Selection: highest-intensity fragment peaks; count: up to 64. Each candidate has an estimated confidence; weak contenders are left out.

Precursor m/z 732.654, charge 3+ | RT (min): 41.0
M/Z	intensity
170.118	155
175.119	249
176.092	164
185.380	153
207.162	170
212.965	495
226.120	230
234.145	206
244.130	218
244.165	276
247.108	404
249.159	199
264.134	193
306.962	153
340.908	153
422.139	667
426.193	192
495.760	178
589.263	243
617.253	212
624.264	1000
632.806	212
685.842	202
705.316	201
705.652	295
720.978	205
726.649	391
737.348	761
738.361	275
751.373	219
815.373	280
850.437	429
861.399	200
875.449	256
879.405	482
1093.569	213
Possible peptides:
- QYM[+15.9949]EEENYDKIISEC[+71.0371]SK (probable)
Monoisotopic mass: 2194.9399 Da
Explained intensity: 45%
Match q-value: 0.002
Protein match: Mitochondrial import receptor subunit TOM70 (TOMM70, Q08E34)
Position in protein: 304-320
Protein's organism: Bos taurus
Precursor neutral mass: 2194.940 Da
Order not fixed by the main ion series: Q1-M3, N7-Y8, D9-K10, S13-C15, S16-K17
Ions assigned:
624.26 y5
737.35 y6
422.14 b3-NH3
879.41 y14 2+
850.44 y7
726.65 precursor-H2O 3+
244.13 int DK
1093.57 y9
234.15 y2
685.84 y11 2+
264.13 a2

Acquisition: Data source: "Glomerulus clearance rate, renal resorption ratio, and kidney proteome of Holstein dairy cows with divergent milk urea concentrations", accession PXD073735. The material is from Bos taurus. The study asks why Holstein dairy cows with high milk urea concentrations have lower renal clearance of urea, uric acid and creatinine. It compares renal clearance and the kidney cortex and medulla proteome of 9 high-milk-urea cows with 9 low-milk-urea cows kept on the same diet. Conditions of this sample: strain: German Holstein; material: kidney cortex and medulla; medium: total mixed ration, 15% crude protein. Protease for the digest: trypsin. Instrument for these spectra: Q Exactive HF.